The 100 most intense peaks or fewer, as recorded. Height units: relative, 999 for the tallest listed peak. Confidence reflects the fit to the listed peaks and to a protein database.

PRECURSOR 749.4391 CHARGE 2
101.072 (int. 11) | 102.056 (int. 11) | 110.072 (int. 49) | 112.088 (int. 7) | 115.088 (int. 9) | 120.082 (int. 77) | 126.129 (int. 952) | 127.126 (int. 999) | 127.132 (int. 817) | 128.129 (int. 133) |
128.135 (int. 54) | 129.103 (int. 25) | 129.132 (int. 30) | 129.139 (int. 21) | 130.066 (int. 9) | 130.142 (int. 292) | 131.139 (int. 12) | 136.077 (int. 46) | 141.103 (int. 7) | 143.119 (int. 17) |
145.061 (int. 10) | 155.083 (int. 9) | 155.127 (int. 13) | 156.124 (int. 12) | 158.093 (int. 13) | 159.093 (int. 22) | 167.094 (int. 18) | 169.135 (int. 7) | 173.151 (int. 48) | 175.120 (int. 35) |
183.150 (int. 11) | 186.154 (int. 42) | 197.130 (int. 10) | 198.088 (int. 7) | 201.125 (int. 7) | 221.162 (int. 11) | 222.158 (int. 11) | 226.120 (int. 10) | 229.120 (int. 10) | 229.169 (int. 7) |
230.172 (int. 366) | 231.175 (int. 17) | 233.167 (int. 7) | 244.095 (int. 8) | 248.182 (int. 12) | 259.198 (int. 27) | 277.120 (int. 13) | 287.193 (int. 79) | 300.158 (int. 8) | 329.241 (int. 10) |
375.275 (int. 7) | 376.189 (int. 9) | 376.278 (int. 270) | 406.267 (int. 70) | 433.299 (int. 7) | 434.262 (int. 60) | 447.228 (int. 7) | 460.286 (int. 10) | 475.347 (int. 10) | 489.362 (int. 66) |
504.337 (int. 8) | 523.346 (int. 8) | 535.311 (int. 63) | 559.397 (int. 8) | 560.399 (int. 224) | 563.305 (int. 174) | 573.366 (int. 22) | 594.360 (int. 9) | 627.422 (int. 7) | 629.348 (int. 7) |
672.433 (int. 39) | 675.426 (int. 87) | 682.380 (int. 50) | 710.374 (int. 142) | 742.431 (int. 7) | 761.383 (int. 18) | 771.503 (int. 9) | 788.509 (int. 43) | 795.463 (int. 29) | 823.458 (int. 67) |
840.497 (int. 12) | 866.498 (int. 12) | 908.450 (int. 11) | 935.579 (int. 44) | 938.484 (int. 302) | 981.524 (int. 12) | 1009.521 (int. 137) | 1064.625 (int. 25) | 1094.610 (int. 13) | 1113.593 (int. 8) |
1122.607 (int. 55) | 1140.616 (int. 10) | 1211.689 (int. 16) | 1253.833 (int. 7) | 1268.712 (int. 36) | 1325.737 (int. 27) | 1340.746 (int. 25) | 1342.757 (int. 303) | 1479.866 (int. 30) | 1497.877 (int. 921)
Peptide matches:
1. [TMT6plex]-GFEFIDAIK[TMT6plex] 0.99
Modifications: a TMT 6/10/11-plex tag on the N-terminus and a TMT 6/10/11-plex tag on K9; Molecular formula: C66[13C]8H114N12[15N]2O18; Calculated monoisotopic mass: 1496.8645 Da; Mass error: -0.5 ppm; Share of listed intensity explained: 85%; Bonds covered: 8 of 8; Residues the ladder does not order: none
Peak assignments: 376.278 is y1+, 489.362 is y2+, 560.399 is y3+, 675.426 is y4+, 788.509 is y5+, 935.579 is y6+, 1064.625 is y7+, 1211.689 is y8+, 287.193 is b1+, 434.262 is b2+, 563.305 is b3+, 710.374 is b4+, 823.458 is b5+, 938.484 is b6+, 1009.521 is b7+, 1122.607 is b8+, 259.198 is a1+, 406.267 is a2+, 535.311 is a3+, 682.380 is a4+, 795.463 is a5+, 981.524 is a7+, 1094.610 is a8+, 1497.877 is precursor+, 201.125 is internal-ID-CO, 229.120 is internal-ID, 277.120 is internal-FE, 300.158 is internal-IDA, 376.189 is internal-FID, 447.228 is internal-FIDA, 102.056 is E immonium, 120.082 is F immonium, 230.172 is intact tag, 126.129 is reporter ion, 127.126 is reporter ion, 127.132 is reporter ion, 128.129 is reporter ion, 128.135 is reporter ion, 129.132 is reporter ion, 129.139 is reporter ion, 130.142 is reporter ion, 131.139 is reporter ion, 231.175 is intact tag M+1

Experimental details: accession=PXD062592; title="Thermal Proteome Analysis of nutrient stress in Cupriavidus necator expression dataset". Origin (species): Cupriavidus necator H16. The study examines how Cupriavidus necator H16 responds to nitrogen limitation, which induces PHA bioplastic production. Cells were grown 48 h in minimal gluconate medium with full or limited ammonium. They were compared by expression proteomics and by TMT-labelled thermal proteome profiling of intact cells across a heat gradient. Recorded for this sample: strain: H16; material: cells. Digestion protease: trypsin. Instrument: Q Exactive. These are deconvoluted peaks, so an ion of higher charge, the precursor included, can appear at its 1+ m/z.